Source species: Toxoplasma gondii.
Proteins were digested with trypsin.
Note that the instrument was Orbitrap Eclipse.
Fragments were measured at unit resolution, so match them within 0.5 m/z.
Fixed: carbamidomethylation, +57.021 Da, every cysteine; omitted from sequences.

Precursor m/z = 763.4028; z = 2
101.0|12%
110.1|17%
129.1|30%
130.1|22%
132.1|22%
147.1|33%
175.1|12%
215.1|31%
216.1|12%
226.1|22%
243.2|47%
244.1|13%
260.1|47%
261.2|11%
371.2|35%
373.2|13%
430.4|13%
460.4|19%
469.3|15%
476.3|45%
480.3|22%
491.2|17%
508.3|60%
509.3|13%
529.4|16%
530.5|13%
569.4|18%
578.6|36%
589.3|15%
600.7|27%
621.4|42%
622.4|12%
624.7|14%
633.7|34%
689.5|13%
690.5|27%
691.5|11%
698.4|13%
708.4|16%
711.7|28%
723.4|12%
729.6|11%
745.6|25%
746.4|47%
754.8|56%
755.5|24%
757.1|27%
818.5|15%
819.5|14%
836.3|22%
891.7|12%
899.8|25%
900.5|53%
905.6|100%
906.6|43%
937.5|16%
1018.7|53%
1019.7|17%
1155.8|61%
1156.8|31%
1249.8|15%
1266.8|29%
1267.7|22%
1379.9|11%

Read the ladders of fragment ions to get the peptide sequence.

The precursor m/z of 763.4028 at charge 2+ translates to a neutral mass of 1524.791 Da.

Series: y; read from: C-terminus; start: water plus a proton (19.018):
y1 147.1: +128.1 = K/Q
y2 260.1: +113.0 = L/I
y4 476.3: +216.2 = possibly D + T, or E + S
y5 589.3: +113.0 = L/I
y6 690.5: +101.2 = T
y7 818.5: +128.0 = K/Q
y8 905.6: +87.1 = S
y9 1018.7: +113.1 = L/I
y10 1155.8: +137.1 = H
Difference between MH+ and the last y ion: 370.0 = a gap that this step does not resolve

b series, reading in from the N-terminus, initial value a proton (1.007):
b2 243.2: +242.2 = possibly E + L/I, or K/Q + N
b3 371.2: +128.0 = K/Q
b4 508.3: +137.1 = H
b5 621.4: +113.1 = L/I
b6 708.4: +87.0 = S
b7 836.3: +127.9 = K/Q
b8 937.5: +101.2 = T
b 1379.9: +442.4 = a gap that this step does not resolve
Mass difference, last b ion to MH+ minus H2O: 127.9 = K/Q

Result: [242.2 Da](K/Q)HLS(K/Q)TL[216.2 Da]L(K/Q), incomplete where a mass is shown. Any L could be I.

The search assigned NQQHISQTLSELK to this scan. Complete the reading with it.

NQ accounts for the 242.2 gap (calc. 242.102).
SE accounts for the 216.2 gap (calc. 216.075).
Calculated mass 1524.790 Da; observed 1524.791 Da.

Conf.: 99%
Interpreted peaks: H immonium = 110.1, y1-18 = 129.1, y1 = 147.1, a2 = 215.1, b2-17 = 226.1, b2 = 243.2, y2 = 260.1, b3 = 371.2, b8(2+) = 469.3, y4 = 476.3, a4 = 480.3, b4-17 = 491.2, b4 = 508.3, b4 13C = 509.3, b10(2+) or y10-18(2+) = 569.4, y10(2+) = 578.6, y5 = 589.3, b5 = 621.4, b5 13C = 622.4, y6 = 690.5, y6 13C = 691.5, b6 = 708.4, precursor-18(2+) = 754.8, y7 = 818.5, b7 = 836.3, y8 = 905.6, y8 13C = 906.6, b8 = 937.5, y9 = 1018.7, y9 13C = 1019.7, y10 = 1155.8, y10 13C = 1156.8, b11 or y11-17 = 1266.8, b12 = 1379.9